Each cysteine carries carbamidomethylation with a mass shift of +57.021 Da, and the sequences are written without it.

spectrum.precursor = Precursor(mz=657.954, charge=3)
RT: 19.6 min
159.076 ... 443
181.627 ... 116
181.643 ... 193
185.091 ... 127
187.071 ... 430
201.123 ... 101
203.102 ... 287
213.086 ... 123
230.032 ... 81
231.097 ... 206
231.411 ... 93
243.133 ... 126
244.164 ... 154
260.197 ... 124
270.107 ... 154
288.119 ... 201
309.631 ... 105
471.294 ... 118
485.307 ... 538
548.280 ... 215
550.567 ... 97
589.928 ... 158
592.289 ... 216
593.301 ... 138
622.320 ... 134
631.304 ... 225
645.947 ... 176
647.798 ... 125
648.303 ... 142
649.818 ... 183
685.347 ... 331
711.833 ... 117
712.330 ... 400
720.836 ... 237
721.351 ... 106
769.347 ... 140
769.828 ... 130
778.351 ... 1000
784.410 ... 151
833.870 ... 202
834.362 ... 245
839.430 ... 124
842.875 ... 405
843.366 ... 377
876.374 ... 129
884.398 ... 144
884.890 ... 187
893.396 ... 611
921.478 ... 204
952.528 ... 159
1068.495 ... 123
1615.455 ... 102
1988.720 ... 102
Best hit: GETEDQEFDHVHCQLK - 0.99
Formula: C82H122N24O31S
Share of listed intensity explained: 64%
Bonds covered: 10 of 15
Source protein: Respiratory growth induced protein 2 (RGI2, P40188)
Position in protein: 39-54
Interpreted peaks: y2 at 260.20, y4 at 548.28, y5 at 685.35, y6 at 784.41, y7 at 921.48, y9++ at 592.29, y11++ at 720.84, y12++ at 778.35, y13++ at 842.88, y14++ at 893.40, b2 at 187.07, b3 at 288.12, y10-H2O++ at 647.80, y10-NH3++ at 648.30, y11-H2O++ at 711.83, y11-NH3++ at 712.33, y12-H2O++ at 769.35, y12-NH3++ at 769.83, y13-H2O++ at 833.87, y13-NH3++ at 834.36, y14-H2O++ at 884.40, y14-NH3++ at 884.89, b3-H2O at 270.11, a2 at 159.08, int(ET-CO) at 203.10, int(ET-H2O) at 213.09, int(ET) at 231.10

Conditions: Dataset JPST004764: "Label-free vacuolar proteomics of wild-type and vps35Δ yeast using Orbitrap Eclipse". This one is from Saccharomyces cerevisiae. Sample details: strain: BY4741; material: isolated vacuoles; genotype: vps35 deletion; time: stationary phase. The protease used was trypsin. Fragmentation was carried out by HCD, with Orbitrap Eclipse as the instrument.